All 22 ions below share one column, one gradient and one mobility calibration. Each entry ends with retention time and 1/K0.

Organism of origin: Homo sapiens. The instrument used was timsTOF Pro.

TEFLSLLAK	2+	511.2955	71.1	0.859
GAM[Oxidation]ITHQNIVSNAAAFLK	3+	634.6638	62.2	0.915
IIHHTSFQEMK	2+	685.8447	22.0	1.012
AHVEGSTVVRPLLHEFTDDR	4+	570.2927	53.2	0.889
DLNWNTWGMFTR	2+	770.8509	90.4	1.034
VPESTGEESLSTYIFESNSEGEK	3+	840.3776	69.1	1.045
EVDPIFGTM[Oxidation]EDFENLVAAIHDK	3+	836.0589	99.8	1.045
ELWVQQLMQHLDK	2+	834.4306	88.5	1.102
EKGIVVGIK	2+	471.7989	29.6	0.832
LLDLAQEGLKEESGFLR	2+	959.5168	77.0	1.217
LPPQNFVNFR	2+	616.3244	58.0	0.906
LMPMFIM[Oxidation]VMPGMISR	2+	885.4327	98.7	1.082
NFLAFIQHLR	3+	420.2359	77.5	0.758
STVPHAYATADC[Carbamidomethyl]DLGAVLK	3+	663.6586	57.6	0.943
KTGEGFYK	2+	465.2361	9.8	0.809
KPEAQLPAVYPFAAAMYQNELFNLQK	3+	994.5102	97.6	1.046
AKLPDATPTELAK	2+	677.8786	38.3	0.980
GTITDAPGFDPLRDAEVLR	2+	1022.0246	75.3	1.232
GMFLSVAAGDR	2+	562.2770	54.5	0.895
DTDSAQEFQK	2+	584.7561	22.8	0.889
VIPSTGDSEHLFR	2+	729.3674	44.2	1.043
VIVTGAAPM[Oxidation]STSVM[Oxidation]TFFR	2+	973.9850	68.4	1.165